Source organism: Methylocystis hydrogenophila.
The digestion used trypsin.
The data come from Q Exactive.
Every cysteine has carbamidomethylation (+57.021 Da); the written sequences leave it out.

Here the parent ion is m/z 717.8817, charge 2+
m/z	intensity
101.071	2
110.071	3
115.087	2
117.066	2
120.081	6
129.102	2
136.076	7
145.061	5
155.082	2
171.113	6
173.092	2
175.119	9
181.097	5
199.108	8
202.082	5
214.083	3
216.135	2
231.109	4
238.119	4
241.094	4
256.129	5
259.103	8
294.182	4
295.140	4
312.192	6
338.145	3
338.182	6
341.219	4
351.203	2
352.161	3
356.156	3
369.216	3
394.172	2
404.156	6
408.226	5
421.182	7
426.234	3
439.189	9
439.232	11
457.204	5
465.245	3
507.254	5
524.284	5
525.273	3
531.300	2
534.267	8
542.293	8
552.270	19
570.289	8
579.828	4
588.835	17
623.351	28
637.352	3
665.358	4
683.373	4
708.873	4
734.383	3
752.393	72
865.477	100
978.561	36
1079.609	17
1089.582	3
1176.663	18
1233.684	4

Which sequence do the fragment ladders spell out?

Precursor (2+) at m/z 717.8817: neutral mass 1433.749 Da.

y ions read from the C-terminal end; the starting point is water plus a proton (19.018):
y1 175.119: +156.101 = R
y2 338.182: +163.063 = Y
y3 439.232: +101.050 = T
y5 623.351: +184.119 = a gap, perhaps A + L/I
y6 752.393: +129.042 = E
y7 865.477: +113.084 = L/I
y8 978.561: +113.084 = L/I
y9 1079.609: +101.048 = T
y10 1176.663: +97.054 = P
y11 1233.684: +57.021 = G
From the last y ion to the intact peptide (MH+): 201.07 = a gap, perhaps N + S

b series, N-terminal end first, starting from the mass of a proton (1.007):
b2 145.061: +144.054 = a gap, perhaps G + S
b3 202.082: +57.021 = G
b4 259.103: +57.021 = G
b5 356.156: +97.053 = P
b6 457.204: +101.048 = T
b7 570.289: +113.085 = L/I
b8 683.373: +113.084 = L/I

Partial sequence: [144.054]GGPTLLE[184.119]TYR. Mass does not tell L from I, so L stands for either.

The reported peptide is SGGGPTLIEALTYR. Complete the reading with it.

SG accounts for the 144.054 gap (calc. 144.053).
AL accounts for the 184.119 gap (calc. 184.121).
The whole peptide comes to 1433.751 Da, against 1433.749 measured.

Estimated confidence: almost certain, 99%
Peak assignments: y1 = 175.119; y2 = 338.182; y3 = 439.232; y5 = 623.351; y6 = 752.393; y7 = 865.477; y8 = 978.561; y9 = 1079.609; y10 = 1176.663; y10++ = 588.835; y11 = 1233.684; b2 = 145.061; b3 = 202.082; b4 = 259.103; b5 = 356.156; b6 = 457.204; b7 = 570.289; b8 = 683.373; y6-H2O = 734.383; y9-H2O++ = 531.300; y10-H2O++ = 579.828; b4-H2O = 241.094; b5-H2O = 338.145; b6-H2O = 439.189; b8-H2O = 665.358; a2 = 117.066; a4 = 231.109; a7 = 542.293; precursor-H2O++ = 708.873; internal GP = 155.082; internal PT-CO = 171.113; internal PT-H2O = 181.097; internal PT = 199.108; internal GPT-H2O = 238.119; internal GPT = 256.129; internal PTL-H2O = 294.182; internal PTL = 312.192; internal GPTL = 369.216; Y immonium = 136.076